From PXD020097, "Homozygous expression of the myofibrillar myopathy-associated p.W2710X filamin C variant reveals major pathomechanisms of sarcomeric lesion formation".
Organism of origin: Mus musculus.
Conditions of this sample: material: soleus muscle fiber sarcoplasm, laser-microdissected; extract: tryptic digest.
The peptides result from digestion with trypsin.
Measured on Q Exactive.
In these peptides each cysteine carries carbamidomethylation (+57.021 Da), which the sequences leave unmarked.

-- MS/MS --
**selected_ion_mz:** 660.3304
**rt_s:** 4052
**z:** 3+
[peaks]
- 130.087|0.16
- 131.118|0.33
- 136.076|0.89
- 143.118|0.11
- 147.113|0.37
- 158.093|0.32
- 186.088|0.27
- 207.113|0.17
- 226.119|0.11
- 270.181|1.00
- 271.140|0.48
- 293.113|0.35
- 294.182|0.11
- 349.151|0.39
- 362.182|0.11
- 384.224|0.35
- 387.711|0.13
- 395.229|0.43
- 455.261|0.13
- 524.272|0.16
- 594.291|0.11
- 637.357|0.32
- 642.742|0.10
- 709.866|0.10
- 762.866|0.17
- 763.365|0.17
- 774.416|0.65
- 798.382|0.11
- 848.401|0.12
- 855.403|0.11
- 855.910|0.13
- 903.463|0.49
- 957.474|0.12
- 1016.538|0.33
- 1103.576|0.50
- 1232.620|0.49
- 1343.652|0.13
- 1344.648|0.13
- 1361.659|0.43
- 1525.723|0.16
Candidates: {"LK[+27.9949]NAYEESLEHLETFK": "strong", "[+27.9949]-LKNAYEESLEHLETFK": "very weak"}
Modified residues: formylation on K2 | Precursor error: +0.5 ppm | Neutral mass: 1977.969 Da | Residues whose order the peaks leave open: L1-K2
Fragment matches for the first candidate:
130.087,y1-NH3
136.076,imm. Y
147.113,y1
158.093,internal-NA-CO
186.088,internal-NA
270.181,b2
271.140,internal-K[+27.9949]N
293.113,internal-YE
294.182,y2
349.151,internal-NAY
384.224,b3
387.711,y6²⁺
395.229,y3
455.261,b4
524.272,y4
637.357,y5
762.866,y12²⁺
763.365,y12²⁺ M+1
774.416,y6
798.382,y13²⁺
855.403,y14²⁺
855.910,y14²⁺ M+1
903.463,y7
1016.538,y8
1103.576,y9
1232.620,y10
1343.652,y11-H2O
1344.648,y11-H2O M+1
1361.659,y11